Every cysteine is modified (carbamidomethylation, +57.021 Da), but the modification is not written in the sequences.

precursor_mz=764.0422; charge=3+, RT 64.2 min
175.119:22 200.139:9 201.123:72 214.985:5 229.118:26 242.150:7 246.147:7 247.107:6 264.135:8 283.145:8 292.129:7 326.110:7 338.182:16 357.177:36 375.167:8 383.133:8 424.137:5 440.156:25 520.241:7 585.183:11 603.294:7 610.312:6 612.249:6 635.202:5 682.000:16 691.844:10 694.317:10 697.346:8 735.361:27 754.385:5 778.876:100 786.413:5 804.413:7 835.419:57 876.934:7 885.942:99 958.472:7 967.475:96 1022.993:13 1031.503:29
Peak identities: y2 (338.18), y6 (694.32), y11++ (610.31), y12++ (691.84), y13++ (735.36), y14++ (778.88), y15++ (835.42), y16++ (885.94), y17++ (967.48), y18++ (1031.50), b2 (229.12), b3 (357.18), b4 (520.24), y4-NH3++ (247.11), y16-H2O++ (876.93), y17-H2O++ (958.47), y18-NH3++ (1022.99), a2 (201.12), int(IQ) (242.15), int(QY-CO) (264.14), int(QY) (292.13)
Candidates:
* N[+0.9840]IQYTISSYAVQARPSGDRY [0.98]
Chemical formula: C100H152N28O34 | Calculated monoisotopic mass: 2289.1026 Da | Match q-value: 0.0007 | Protein: Ribulose bisphosphate carboxylase small subunit (rbcS, P24395) | Taxon: Ectocarpus siliculosus

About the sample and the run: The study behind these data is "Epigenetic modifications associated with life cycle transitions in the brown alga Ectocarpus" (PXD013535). Sample origin: Ectocarpus siliculosus. Recorded for this sample: strain: Ec32; material: histones from isolated nuclei; extract: acid-extracted histones, SDS-PAGE gel band, protease digest. Proteins were digested with trypsin. Precursors were fragmented using HCD; instrument: Q Exactive HF-X.